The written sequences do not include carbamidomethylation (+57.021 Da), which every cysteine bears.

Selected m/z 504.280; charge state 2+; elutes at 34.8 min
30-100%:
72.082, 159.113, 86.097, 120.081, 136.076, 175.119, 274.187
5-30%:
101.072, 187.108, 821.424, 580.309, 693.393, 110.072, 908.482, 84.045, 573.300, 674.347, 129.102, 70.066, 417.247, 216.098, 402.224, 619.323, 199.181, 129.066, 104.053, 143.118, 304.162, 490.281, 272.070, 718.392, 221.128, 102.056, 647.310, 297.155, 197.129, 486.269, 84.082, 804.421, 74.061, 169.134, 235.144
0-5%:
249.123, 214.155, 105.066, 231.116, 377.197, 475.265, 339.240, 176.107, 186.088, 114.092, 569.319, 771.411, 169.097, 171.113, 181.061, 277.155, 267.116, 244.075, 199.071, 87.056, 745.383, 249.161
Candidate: VSQLYLER
ID confidence: almost certain, 99%
Other contenders: none found
Modified residues: none | Elemental formula: C45H74N12O14 | Monoisotopic mass: 1006.5447 Da | Precursor neutral mass: 1006.545 Da
Ions assigned: 72.082 (immonium V) | 159.113 (a2) | 86.097 (immonium L/I) | 136.076 (immonium Y) | 175.119 (y1) | 101.072 (immonium Q) | 187.108 (b2) | 580.309 (y4) | 693.393 (y5) | 908.482 (y7) | 84.045 (immonium E-H2O) | 573.300 (b5-H2O) | 417.247 (y3) | 216.098 (int(SQ)) | 402.224 (y6-H2O(2+)) | 304.162 (y2) | 102.056 (immonium E) | 297.155 (b3-H2O) | 804.421 (y6-NH3) | 169.097 (b2-H2O) | 277.155 (int(LY)) | 249.161 (int(LY-CO))

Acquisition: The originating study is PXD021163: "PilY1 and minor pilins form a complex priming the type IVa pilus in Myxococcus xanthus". The sample was prepared from Myxococcus xanthus DK 1622. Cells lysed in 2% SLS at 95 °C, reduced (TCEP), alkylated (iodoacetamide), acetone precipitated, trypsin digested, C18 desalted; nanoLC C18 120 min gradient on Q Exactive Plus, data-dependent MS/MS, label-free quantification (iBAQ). The sample: strain: DK1622 derivative. The peptides result from digestion with trypsin.